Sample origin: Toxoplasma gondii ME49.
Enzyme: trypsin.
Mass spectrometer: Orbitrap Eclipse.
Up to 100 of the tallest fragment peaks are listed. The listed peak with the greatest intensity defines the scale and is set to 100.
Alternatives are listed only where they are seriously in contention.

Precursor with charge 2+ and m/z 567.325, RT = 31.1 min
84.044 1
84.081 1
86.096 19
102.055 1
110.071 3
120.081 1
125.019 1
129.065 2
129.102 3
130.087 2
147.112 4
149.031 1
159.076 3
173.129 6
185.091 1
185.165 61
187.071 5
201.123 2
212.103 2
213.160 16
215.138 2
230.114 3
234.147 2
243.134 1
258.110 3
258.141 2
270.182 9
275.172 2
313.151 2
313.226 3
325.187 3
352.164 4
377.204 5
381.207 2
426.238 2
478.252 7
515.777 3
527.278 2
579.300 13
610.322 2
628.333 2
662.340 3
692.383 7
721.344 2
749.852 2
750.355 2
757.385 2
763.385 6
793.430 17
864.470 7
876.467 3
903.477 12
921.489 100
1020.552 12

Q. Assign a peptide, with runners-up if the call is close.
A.
#1 LVGATITTTEK 99%

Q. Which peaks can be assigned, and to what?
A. 84.044 -> imm(E-H2O) | 84.081 -> imm(K-NH3) | 86.096 -> imm(L/I) | 102.055 -> imm(E) | 129.102 -> y1-H2O+ | 130.087 -> y1-NH3+ | 147.112 -> y1+ | 185.165 -> a2+ | 212.103 -> internal GAT-H2O | 213.160 -> b2+ | 215.138 -> internal TI | 230.114 -> internal GAT | 258.141 -> y2-H2O+ | 270.182 -> b3+ | 377.204 -> y3+ | 478.252 -> y4+ | 579.300 -> y5+ | 692.383 -> y6+ | 793.430 -> y7+ | 864.470 -> y8+ | 903.477 -> y9-H2O+ | 921.489 -> y9+ | 1020.552 -> y10+
Probable second peptide in the scan: AGELTADEISK/2 at m/z 567.29, with 129.065 -> b2+ | 234.147 -> y2+ | 258.110 -> b3+ | 662.340 -> y6+ | 763.385 -> y7+ | 876.467 -> y8+